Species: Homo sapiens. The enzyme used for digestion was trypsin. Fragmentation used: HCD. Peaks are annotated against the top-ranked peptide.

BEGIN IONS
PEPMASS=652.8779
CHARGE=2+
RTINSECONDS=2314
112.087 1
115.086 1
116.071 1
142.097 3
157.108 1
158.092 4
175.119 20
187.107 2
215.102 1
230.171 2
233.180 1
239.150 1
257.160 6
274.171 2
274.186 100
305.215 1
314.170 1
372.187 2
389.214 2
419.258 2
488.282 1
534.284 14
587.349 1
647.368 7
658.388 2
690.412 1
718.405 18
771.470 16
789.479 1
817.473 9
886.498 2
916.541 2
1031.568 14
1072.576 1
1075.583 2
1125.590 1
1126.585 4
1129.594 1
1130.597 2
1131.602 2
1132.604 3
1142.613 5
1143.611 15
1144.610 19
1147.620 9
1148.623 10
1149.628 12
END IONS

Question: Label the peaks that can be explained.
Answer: 112.087 is imm. R-NH3 | 157.108 is y1-H2O | 158.092 is y1-NH3 | 175.119 is y1 | 187.107 is internal VD-CO | 215.102 is internal VD | 257.160 is y2-NH3 | 274.186 is y2 | 305.215 is tag ion | 314.170 is internal VVD | 372.187 is y3-NH3 | 389.214 is y3 | 419.258 is b1 | 488.282 is y4 | 534.284 is b2 | 587.349 is y5 | 647.368 is b3 | 658.388 is y6 | 690.412 is a4 | 718.405 is b4 | 771.470 is y7 | 789.479 is a5 | 817.473 is b5 | 886.498 is y8 | 916.541 is b6 | 1031.568 is b7

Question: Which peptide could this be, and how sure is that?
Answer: (+304.21)-NDLAVVDVR
Confidence in the match: confident, 99%

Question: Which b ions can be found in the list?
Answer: b1, b2, b3, b4, b5, b6 and b7.

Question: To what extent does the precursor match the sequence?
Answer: From the calculated m/z, 652.8783, an error of -0.6 ppm follows.

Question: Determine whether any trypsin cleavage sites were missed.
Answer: No, none.

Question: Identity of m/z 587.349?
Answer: m/z 587.349 = y5; the last 5 residues (VVDVR), charge 1+.